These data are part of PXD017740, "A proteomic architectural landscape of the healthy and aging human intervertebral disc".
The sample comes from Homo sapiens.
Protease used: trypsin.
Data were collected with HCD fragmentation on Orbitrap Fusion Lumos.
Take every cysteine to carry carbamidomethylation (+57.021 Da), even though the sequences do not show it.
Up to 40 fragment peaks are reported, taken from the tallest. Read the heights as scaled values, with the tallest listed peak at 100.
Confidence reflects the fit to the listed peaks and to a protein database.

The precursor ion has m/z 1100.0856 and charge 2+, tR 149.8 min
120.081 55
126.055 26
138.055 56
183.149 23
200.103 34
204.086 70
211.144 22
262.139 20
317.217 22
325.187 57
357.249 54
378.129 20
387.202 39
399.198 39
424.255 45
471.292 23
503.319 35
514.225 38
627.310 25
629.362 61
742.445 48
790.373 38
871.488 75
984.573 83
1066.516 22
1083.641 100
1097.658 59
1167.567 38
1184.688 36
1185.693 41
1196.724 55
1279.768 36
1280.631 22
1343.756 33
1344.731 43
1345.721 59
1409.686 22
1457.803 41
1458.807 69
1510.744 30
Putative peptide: DTTPLNVLCSPGIQ[Deamidated]VVSVGIK isolated at M+1
Est. probability: 0.55
Competing matches: DTTPLN[Deamidated]VLCSPGIQ[Deamidated]VVSVGIK 0.25
A deamidated peptide is hard to tell from a heavier isotope of the unmodified one.
Peaks accounted for, taking the likeliest candidate: 317.217 [y3], 503.319 [y5], 1097.658 [y11], 1184.688 [y12], 1344.731 [y13], 1457.803 [y14], 1185.693 [y12 iso1], 1458.807 [y14 iso1]